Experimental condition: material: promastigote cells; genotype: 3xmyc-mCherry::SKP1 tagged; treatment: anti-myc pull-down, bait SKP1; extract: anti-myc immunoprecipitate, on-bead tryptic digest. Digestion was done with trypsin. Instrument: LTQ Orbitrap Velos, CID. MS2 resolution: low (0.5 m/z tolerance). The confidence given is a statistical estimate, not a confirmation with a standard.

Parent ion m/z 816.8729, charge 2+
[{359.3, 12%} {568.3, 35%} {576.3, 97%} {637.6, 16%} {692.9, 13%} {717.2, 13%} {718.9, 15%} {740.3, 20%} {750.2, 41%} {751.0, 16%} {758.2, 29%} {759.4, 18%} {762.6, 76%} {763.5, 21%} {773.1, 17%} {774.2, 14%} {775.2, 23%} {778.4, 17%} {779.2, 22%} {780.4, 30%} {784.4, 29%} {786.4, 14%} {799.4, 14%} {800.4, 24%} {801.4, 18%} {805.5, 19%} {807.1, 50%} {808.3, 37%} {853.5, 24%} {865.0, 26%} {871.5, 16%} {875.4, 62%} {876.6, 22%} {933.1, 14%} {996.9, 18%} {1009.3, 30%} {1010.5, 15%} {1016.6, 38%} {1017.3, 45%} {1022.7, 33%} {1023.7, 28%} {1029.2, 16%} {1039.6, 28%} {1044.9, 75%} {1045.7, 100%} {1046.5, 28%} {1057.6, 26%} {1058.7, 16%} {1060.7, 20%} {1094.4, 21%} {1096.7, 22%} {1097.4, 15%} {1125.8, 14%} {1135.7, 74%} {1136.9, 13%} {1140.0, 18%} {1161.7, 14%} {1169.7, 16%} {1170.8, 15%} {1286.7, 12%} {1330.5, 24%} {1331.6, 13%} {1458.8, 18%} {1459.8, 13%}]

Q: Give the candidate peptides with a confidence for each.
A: {"SC[Carbamidomethyl]TDFFLWC[Carbamidomethyl]LQR": "confident"}

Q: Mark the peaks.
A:
m/z 576.3: y4
m/z 740.3: b6-H2O
m/z 758.2: b6
m/z 759.4: b6 M+1
m/z 762.6: y5
m/z 763.5: y5 M+1
m/z 853.5: b7-H2O
m/z 871.5: b7
m/z 875.4: y6
m/z 1022.7: y7
m/z 1039.6: b8-H2O
m/z 1057.6: b8
m/z 1058.7: b8 M+1
m/z 1169.7: y8
m/z 1170.8: y8 M+1
m/z 1330.5: b10
m/z 1331.6: b10 M+1
m/z 1458.8: b11
m/z 1459.8: b11 M+1

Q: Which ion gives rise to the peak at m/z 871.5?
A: m/z 871.5, ion b7, the first 7 residues (SCTDFFL), charge 1+.

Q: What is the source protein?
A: Hypothetical_protein_-_conserved (LINF_140020700, A0A6L0WVU1), residues 397 to 408.

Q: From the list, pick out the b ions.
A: b6, b7, b8, b10 and b11.